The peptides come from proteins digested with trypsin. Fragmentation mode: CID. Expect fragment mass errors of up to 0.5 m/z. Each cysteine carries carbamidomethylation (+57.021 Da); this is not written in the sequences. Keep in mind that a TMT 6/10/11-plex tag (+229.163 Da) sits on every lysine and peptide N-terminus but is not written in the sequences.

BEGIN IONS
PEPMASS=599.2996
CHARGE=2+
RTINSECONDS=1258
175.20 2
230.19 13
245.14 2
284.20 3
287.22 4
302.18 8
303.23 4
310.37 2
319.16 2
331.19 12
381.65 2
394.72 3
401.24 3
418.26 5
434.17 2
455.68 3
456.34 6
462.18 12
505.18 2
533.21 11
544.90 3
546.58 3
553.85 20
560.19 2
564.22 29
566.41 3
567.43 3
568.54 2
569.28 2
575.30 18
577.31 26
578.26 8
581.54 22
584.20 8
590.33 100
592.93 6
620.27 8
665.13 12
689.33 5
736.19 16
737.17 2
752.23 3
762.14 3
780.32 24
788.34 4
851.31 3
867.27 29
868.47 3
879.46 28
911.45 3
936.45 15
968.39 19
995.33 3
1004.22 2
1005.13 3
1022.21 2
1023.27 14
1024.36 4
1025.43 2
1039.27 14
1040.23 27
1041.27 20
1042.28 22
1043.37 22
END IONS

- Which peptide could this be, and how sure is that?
  - TMASCVGSR | 0.99

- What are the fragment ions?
  175.20  y1
245.14  y2-NH3
302.18  y3-NH3
319.16  y3
331.19  b1
401.24  y4-NH3
418.26  y4
462.18  b2
505.18  a3
533.21  b3
560.19  y5-H2O
590.33  precursor-H2O++
620.27  b4
665.13  y6
736.19  y7
737.17  y7 13C
762.14  b5-H2O
780.32  b5
851.31  a6
867.27  y8
879.46  b6
936.45  b7
1023.27  b8
1024.36  b8 13C